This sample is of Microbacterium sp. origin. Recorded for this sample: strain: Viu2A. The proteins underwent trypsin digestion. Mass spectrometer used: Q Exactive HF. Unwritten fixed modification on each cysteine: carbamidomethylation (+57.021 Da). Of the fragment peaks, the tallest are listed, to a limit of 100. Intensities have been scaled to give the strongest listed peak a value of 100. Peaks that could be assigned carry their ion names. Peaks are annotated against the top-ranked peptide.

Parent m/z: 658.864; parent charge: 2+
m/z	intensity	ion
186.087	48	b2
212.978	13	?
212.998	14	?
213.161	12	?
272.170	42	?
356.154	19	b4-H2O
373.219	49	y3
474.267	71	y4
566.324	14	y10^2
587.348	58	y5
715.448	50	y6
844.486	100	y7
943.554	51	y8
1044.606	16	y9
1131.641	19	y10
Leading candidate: ANSTVEKLTPTR (prob. 0.99)
Mods: none
Bond coverage: 8 of 11
Protein: Trigger factor (tig, A0AAD3X5Z6)
Measured neutral mass: 1315.713 Da
Stretches of unproven order: A1-N2, P10-R12